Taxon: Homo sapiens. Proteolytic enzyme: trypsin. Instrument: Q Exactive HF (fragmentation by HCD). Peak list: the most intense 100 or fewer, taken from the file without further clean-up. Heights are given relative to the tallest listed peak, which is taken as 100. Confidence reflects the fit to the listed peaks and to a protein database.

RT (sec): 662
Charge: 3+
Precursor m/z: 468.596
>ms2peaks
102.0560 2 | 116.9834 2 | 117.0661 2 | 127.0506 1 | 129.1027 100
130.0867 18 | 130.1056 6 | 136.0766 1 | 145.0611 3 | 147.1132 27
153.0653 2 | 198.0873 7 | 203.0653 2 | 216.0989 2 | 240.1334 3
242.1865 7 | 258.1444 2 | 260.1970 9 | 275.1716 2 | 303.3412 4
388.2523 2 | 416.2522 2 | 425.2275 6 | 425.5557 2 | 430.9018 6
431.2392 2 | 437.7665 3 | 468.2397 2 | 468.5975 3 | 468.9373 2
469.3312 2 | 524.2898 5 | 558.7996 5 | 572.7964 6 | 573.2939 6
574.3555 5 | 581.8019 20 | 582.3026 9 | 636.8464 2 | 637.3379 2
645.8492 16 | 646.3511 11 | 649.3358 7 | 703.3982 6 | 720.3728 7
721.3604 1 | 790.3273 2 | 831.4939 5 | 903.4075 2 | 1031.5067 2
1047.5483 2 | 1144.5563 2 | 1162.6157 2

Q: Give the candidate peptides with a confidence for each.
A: LKDSEKENSLLK
Posterior probability: 0.99

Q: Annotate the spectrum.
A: 102.0560 is Imm-E; 129.1027 is y1-H2O; 130.0867 is y1-NH3; 130.1056 is y1-H2O isotope; 147.1132 is y1; 203.0653 is DS internal; 240.1334 is EK-H2O internal; 242.1865 is b2; 258.1444 is EK internal; 260.1970 is y2; 416.2522 is y7++; 430.9018 is y11+++; 431.2392 is y11+++ isotope; 468.5975 is precursor+++; 524.2898 is y9++; 572.7964 is b10++; 573.2939 is b5; 574.3555 is y5; 581.8019 is y10++; 582.3026 is y10++ isotope; 636.8464 is y11-H2O++; 637.3379 is y11-NH3++; 645.8492 is y11++; 646.3511 is y11++ isotope; 703.3982 is y6; 831.4939 is y7; 1031.5067 is b9